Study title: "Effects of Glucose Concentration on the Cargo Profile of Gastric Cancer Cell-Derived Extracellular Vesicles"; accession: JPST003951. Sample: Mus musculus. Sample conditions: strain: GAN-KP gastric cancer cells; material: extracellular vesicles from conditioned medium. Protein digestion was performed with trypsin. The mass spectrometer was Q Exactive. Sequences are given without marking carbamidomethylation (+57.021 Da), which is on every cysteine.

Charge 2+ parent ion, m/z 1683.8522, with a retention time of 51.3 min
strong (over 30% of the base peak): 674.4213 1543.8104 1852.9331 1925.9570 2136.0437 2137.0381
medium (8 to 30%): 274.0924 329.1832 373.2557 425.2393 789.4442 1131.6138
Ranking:
  QSLILSTSQTTAPDAPPDPTVDQVDDTSIVVR - good, 90%
Calculated monoisotopic mass: 3365.6838 Da | Error: +1.8 ppm | Bond coverage: 8 of 31 | Neutral mass: 3365.690 Da | Order not shown by the fragments: Q1-L3, I4-A12, P13-A15, P16-D18, P19-D22, Q23-D25, T27-I29, V30-R32
Identified fragments: b3 329.1832; y3 373.2557; b4-NH3 425.2393; y6 674.4213; y7 789.4442; y10 1131.6138; y14 1543.8104; y17 1852.9331; y20 2136.0437; y20 isotope 2137.0381